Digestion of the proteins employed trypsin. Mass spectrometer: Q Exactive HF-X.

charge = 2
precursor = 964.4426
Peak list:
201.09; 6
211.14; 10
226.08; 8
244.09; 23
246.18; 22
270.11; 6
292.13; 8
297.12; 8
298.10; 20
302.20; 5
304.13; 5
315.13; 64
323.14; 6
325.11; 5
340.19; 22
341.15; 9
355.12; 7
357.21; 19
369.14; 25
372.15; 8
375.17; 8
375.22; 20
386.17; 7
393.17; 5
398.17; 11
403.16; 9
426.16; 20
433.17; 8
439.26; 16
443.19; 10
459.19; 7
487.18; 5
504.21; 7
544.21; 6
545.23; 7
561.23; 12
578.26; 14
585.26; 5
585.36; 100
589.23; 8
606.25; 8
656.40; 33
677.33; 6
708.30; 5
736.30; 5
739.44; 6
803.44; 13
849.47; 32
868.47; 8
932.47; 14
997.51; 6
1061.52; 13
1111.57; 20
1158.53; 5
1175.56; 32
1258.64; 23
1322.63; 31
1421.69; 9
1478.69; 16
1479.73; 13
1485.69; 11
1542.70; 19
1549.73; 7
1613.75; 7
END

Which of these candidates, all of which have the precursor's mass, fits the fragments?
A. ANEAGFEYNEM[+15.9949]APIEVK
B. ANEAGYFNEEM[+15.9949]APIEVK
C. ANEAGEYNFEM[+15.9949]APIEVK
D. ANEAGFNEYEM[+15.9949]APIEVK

B, that is, ANEAGYFNEEM[+15.9949]APIEVK.

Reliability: 98%
Peaks accounted for: 246.18 y2 | 375.22 y3 | 585.36 y5 | 656.40 y6 | 803.44 y7 | 932.47 y8 | 1061.52 y9 | 1175.56 y10 | 1322.63 y11 | 1485.69 y12 | 1542.70 y13 | 1613.75 y14 | 315.13 b3 | 386.17 b4 | 443.19 b5 | 606.25 b6 | 357.21 y3-H2O | 1158.53 y10-NH3 | 1421.69 y12-CH4SO | 297.12 b3-H2O | 298.10 b3-NH3 | 369.14 b4-NH3 | 426.16 b5-NH3 | 589.23 b6-NH3 | 736.30 b7-NH3 | 578.26 a6 | 292.13 internal-AGY | 372.15 internal-NEAG